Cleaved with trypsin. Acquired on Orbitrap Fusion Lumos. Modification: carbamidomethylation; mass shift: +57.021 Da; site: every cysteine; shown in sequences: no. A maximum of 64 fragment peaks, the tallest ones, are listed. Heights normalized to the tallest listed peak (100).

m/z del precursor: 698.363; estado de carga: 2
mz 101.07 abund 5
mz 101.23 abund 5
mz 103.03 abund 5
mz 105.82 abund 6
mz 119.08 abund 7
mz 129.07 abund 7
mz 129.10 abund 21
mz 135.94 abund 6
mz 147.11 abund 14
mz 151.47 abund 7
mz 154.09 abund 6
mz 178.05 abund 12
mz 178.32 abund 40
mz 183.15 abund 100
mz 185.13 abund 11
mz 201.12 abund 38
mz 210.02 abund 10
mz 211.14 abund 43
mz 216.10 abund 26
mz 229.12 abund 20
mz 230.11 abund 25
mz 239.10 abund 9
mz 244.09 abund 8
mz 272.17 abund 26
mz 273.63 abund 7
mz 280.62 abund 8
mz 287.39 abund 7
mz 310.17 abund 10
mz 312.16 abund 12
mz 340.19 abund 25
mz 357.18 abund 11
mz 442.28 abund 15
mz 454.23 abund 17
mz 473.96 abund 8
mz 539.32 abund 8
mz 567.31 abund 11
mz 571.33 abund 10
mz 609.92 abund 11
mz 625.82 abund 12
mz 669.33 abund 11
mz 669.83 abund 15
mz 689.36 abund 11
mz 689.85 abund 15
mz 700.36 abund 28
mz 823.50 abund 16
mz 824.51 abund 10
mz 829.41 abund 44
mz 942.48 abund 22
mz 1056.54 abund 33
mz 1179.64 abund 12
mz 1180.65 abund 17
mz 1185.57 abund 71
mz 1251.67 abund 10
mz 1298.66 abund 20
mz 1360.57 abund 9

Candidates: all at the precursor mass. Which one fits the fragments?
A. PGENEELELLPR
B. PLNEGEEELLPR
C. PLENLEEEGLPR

(C)

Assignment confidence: 0.90
Interpreted peaks: 272.17 y2, 442.28 y4, 700.36 y6, 829.41 y7, 942.48 y8, 1056.54 y9, 1185.57 y10, 1298.66 y11, 211.14 b2, 340.19 b3, 454.23 b4, 567.31 b5, 183.15 a2, 539.32 a5, 689.85 prec-NH3^2, 216.10 internal EN-CO, 244.09 internal EN, 357.18 internal LEN